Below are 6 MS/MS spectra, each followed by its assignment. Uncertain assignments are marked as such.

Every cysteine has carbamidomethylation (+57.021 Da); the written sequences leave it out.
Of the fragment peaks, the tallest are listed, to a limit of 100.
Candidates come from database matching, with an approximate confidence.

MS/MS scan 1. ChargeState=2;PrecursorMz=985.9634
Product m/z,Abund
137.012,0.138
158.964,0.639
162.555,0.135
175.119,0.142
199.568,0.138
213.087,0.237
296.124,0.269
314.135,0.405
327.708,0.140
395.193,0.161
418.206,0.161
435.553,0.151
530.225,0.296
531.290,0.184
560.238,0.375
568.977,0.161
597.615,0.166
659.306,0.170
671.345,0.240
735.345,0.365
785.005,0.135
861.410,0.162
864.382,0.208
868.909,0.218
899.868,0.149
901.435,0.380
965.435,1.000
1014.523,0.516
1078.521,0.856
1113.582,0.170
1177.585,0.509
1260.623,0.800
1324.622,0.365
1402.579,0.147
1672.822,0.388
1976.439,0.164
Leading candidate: FSPDTVM[Oxidation]VLTEGM[Oxidation]LNER - 0.99
PTMs: oxidation on M7 and oxidation on M13
Share of listed intensity explained: 74%
Organism: Candidatus Nitrosocaldus
What each peak is:
175.119,y1
296.124,internal-PDT-H2O
314.135,internal-PDT
418.206,y3
530.225,b5-H2O
531.290,y4
560.238,internal-PDTVM[Oxidation]
659.306,internal-PDTVM[Oxidation]V
671.345,y6-CH4SO
735.345,y6
864.382,y7
868.909,y15++
901.435,y8-CH4SO
965.435,y8
1014.523,y9-CH4SO
1078.521,y9
1113.582,y10-CH4SO
1177.585,y10
1260.623,y11-CH4SO
1324.622,y11
1672.822,y15-CH4SO

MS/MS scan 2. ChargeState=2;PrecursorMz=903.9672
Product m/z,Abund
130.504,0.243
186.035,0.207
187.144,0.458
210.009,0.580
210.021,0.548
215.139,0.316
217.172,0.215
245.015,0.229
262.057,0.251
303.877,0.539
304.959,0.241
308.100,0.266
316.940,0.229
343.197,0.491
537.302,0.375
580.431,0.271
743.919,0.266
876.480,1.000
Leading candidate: TLQVTSWDPEIKFDK - 0.90
PTMs: none
Share of listed intensity explained: 39%
Organism: Candidatus Nitrosocaldus
What each peak is:
187.144,a2
215.139,b2
343.197,b3
537.302,y4
876.480,y7

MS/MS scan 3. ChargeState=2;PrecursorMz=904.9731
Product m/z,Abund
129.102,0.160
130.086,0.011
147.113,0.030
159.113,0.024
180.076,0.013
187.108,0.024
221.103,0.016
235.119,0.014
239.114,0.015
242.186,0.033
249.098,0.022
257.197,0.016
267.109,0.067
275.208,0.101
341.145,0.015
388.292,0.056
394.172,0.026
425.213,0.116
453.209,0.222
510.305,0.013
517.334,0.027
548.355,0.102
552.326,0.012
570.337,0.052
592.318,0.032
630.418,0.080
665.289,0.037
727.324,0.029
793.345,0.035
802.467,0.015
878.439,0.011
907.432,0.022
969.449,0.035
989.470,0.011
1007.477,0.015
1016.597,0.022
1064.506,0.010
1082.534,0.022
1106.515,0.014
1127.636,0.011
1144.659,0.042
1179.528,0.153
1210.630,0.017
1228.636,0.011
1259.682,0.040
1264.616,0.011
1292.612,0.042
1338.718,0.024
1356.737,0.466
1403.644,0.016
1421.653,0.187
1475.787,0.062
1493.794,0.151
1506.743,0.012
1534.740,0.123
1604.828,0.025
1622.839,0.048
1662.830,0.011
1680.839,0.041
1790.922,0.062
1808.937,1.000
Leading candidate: SVEHPDQITGDIEIKK - 0.99
PTMs: none
Share of listed intensity explained: 87%
Organism: Candidatus Nitrosocaldus
What each peak is:
129.102,y1-H2O
130.086,y1-NH3
147.113,y1
159.113,a2
187.108,b2
235.119,internal-HP
239.114,internal-EH-CO
242.186,internal-IK
249.098,internal-EH-H2O
257.197,y2-H2O
267.109,internal-EH
275.208,y2
341.145,internal-PDQ
388.292,y3
425.213,a4
453.209,b4
517.334,y4
630.418,y5
665.289,b6
793.345,b7
802.467,y7
989.470,b9-H2O
1007.477,b9
1016.597,y9
1064.506,b10
1127.636,y10-NH3
1144.659,y10
1179.528,b11
1259.682,y11
1264.616,a12
1292.612,b12
1338.718,y12-H2O
1356.737,y12
1403.644,b13-H2O
1421.653,b13
1475.787,y13-H2O
1493.794,y13
1506.743,a14
1534.740,b14
1604.828,y14-H2O
1622.839,y14
1662.830,b15
1808.937,precursor

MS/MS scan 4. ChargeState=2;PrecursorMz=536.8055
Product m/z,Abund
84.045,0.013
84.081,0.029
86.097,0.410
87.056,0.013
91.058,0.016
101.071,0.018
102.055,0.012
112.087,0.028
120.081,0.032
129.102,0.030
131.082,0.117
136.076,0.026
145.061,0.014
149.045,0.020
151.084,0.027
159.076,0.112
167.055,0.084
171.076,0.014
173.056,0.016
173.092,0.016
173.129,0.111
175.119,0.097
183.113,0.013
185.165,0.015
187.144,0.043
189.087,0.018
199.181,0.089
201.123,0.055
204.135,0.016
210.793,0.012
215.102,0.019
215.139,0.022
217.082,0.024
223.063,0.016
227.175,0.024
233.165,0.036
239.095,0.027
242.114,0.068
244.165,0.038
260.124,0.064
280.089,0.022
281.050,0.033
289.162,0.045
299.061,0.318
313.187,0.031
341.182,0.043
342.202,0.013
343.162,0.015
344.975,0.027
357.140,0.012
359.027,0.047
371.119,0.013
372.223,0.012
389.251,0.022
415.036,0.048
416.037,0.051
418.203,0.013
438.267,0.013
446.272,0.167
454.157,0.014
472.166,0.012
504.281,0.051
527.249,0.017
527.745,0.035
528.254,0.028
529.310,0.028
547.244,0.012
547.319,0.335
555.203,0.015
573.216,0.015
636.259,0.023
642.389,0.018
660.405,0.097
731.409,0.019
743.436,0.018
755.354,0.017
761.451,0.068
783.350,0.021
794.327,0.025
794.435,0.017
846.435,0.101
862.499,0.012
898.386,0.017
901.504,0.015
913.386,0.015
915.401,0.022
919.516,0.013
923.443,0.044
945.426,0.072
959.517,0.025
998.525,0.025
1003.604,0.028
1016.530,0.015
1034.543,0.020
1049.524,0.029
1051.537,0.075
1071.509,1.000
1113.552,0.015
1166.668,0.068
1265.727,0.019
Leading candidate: LLDVQPYPK - 0.90
PTMs: none
Share of listed intensity explained: 17%
Organism: Candidatus Nitrosocaldus
What each peak is:
84.045,Q-NH3 immonium
84.081,K-NH3 immonium
86.097,L/I immonium
101.071,Q immonium
129.102,y1-H2O
136.076,Y immonium
199.181,a2
227.175,b2
244.165,y2
342.202,b3
504.281,y4
731.409,y6
846.435,y7
959.517,y8

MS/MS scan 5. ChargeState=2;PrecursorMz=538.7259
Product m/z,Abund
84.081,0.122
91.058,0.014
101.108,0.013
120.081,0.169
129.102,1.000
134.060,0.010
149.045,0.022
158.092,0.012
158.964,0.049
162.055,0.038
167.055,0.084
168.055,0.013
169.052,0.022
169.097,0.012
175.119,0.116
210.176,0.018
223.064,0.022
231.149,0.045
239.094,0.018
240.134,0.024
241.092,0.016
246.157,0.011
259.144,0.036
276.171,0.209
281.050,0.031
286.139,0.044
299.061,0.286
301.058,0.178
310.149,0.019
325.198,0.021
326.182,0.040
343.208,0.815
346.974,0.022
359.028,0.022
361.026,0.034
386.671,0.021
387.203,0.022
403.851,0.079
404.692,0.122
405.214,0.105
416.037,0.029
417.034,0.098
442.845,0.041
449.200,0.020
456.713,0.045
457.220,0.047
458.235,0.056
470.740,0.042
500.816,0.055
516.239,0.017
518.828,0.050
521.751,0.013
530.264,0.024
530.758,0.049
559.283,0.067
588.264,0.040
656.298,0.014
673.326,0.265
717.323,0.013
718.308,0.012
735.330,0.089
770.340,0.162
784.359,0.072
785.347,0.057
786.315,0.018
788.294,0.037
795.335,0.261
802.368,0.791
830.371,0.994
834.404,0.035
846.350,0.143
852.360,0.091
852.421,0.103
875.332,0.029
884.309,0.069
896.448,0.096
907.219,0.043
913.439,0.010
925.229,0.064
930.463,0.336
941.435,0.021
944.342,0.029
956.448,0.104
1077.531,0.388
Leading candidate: unassigned

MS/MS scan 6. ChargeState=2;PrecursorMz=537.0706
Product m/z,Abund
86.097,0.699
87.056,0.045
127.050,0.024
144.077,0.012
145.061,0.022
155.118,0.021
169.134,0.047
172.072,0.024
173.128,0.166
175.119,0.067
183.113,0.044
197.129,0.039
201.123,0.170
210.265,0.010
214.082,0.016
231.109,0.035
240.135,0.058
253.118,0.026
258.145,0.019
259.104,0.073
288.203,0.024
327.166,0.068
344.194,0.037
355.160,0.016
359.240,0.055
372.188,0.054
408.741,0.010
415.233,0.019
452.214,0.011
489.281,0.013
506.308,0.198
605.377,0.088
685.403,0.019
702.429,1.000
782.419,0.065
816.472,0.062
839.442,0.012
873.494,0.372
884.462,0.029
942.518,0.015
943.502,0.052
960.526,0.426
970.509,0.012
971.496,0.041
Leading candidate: unassigned

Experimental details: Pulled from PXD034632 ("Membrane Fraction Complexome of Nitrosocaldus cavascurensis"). The sample comes from Candidatus Nitrosocaldus cavascurensis. Proteins were digested with trypsin. What were the spectra measured on? Q Exactive HF. Fragment peaks have been charge-reduced to 1+ wherever their charge could be determined.